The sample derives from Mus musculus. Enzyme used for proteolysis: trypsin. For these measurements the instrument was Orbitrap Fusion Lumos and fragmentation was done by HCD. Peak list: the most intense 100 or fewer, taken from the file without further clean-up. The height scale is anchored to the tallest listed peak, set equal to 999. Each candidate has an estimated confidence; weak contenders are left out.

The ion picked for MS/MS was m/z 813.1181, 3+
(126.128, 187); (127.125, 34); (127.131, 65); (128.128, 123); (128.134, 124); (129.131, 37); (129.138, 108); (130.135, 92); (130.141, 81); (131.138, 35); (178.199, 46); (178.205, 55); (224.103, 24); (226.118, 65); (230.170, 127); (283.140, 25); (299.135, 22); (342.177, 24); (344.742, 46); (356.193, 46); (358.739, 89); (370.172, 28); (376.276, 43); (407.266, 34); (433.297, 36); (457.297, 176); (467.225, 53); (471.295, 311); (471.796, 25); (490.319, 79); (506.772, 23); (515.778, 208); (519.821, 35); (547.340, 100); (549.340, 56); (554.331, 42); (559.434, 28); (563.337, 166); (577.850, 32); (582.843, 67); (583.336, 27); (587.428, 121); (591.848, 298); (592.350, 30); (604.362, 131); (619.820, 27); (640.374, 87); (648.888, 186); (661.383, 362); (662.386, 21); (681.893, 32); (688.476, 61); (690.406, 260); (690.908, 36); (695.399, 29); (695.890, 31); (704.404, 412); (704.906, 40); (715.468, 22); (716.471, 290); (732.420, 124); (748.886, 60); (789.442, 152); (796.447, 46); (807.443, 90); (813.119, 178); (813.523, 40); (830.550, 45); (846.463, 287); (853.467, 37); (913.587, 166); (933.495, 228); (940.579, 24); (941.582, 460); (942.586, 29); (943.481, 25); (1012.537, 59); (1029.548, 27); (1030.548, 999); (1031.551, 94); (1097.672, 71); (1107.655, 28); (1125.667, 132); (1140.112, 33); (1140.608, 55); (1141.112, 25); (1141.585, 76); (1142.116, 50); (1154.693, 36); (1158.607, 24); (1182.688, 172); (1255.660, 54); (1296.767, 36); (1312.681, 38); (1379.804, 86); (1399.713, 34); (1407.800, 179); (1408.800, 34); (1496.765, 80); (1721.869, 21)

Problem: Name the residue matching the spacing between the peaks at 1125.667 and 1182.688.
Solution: A difference of 57.021 is observed; it matches glycine (G), residue mass 57.021.

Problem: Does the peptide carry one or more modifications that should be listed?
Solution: Yes, it is modified: a TMT 6/10/11-plex tag on the N-terminus, a TMT 6/10/11-plex tag on K1 and a TMT 6/10/11-plex tag on K20.

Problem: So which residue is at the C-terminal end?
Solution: Lysine (K).

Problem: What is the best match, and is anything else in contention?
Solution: {"(tmt)-K(tmt)EPQPSGPQPSGGAGGGGGK(tmt)": "99%"}

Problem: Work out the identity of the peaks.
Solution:
reporter	126.128
reporter	127.125
reporter	127.131
reporter	128.128
reporter	128.134
reporter	129.131
reporter	129.138
reporter	130.135
reporter	130.141
reporter	131.138
internal-PQ	226.118
whole tag	230.170
internal-GPQ	283.140
internal-PSGG	299.135
b_2++	358.739
internal-QPSG	370.172
y_1	376.276
b_3++	407.266
y_2	433.297
internal-PQPSG	467.225
b_4++	471.295
b_4++ 13C	471.796
y_3	490.319
y_11-H2O++	506.772
y_11++	515.778
b_5++	519.821
y_4	547.340
b_6-H2O++	554.331
a_1	559.434
b_6++	563.337
b_7-H2O++	582.843
b_7-NH3++	583.336
b_1	587.428
b_7++	591.848
b_7++ 13C	592.350
y_5	604.362
y_13-NH3++	619.820
b_8++	640.374
y_6	661.383
y_6 13C	662.386
a_2	688.476
b_9-H2O++	695.399
b_9-NH3++	695.890
b_9++	704.404
b_9++ 13C	704.906
b_2	716.471
y_7	732.420
y_16++	748.886
y_8	789.442
b_11++	796.447
p-NH3+++	807.443
p+++	813.119
y_9	846.463
b_13++	853.467
a_4	913.587
y_10	933.495
b_4	941.582
b_4 13C	942.586
y_11-H2O	1012.537
y_11	1030.548
y_11 13C	1031.551
a_6	1097.672
b_6-H2O	1107.655
b_6	1125.667
y_12-NH3	1141.585
a_7	1154.693
y_12	1158.607
b_7	1182.688
y_13	1255.660
y_14	1312.681
a_9	1379.804
y_15	1399.713
b_9	1407.800
b_9 13C	1408.800
y_16	1496.765
y_18	1721.869

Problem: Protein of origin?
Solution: Mitochondrial inner membrane m-AAA protease component AFG3L2 (Afg3l2, Q8JZQ2), residues 97 to 116.

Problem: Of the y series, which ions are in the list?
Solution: y1, y2, y3, y4, y5, y6, y7, y8, y9, y10, y11, y12, y13, y14, y15, y16 and y18.

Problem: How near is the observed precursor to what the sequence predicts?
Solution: The calculated value is m/z 813.1183, and the resulting error is -0.2 ppm.

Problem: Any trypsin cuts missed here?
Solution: 1 missed, following K1.